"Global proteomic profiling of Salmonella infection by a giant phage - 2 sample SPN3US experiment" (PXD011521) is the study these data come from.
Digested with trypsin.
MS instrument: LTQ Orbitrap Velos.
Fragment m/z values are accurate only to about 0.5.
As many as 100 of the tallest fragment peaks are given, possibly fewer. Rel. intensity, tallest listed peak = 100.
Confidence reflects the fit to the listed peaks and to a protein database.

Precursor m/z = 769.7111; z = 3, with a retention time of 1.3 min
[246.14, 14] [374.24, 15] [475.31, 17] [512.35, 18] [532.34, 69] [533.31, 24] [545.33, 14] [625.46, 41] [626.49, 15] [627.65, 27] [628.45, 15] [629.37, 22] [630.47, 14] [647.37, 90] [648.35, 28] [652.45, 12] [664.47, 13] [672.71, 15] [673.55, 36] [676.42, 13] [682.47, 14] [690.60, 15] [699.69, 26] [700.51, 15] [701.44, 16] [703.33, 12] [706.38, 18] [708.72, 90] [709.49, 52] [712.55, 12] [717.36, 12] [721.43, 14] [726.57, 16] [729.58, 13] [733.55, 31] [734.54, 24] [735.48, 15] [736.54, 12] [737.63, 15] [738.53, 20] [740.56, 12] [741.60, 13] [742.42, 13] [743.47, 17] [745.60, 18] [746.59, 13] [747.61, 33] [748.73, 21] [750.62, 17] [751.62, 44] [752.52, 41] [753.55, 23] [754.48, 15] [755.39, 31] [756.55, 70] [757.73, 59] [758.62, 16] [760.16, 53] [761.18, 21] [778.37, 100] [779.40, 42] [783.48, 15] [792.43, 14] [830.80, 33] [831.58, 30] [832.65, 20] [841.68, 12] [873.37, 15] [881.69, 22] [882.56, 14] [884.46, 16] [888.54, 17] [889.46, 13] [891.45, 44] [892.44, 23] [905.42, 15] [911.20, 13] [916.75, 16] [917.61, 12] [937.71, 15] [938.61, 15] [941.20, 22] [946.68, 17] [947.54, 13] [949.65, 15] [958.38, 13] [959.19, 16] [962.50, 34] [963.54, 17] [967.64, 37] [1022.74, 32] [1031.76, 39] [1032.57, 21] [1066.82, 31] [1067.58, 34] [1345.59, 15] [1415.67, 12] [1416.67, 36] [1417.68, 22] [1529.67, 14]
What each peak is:
- 246.14: y2+ +AR
- 374.24: y3+ +Q
- 475.31: y4+ +T
- 532.34: y5+ +G
- 647.37: y6+ +D
- 778.37: y7+ +M
- 891.45: y8+ +I
- 962.50: y9+ +A
- 712.55: y13++
- 512.35: b5+
- 625.46: b6+ +L
- 682.47: b7+ +G
- 783.48: b8+ +T
- 884.46: b9+ +T
- 673.55: b13++
- 1416.67: b14+ +A
- 708.72: b14++
- 830.80: b16++ +IM
- 888.54: b17++ +D
- 967.64: b19++ +GT
- 1031.76: b20++ +Q
- 1066.82: b21++ +A
- 629.37: y6-H2O+
- 756.55: b15-H2O++
- 1022.74: b20-H2O++
- 664.47: b7-H2O+ or b13-H2O++
- 533.31: y5+ iso1
- 626.49: b6+ iso1
- 648.35: y6+ iso1
- 779.40: y7+ iso1
- 892.44: y8+ iso1
- 963.54: y9+ iso1
- 1417.68: b14+ iso1
Leading candidate: IIGIDLGTTN[Deamidated]SC[Carbamidomethyl]VAIMDGTQAR - 0.90
PTMs: deamidation on N10 and carbamidomethylation on C12 | Calculated mass: 2306.1246 Da | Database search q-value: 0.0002 | Neutral mass: 2306.111 Da | Residues whose order the peaks leave open: I1-D5, N10-V13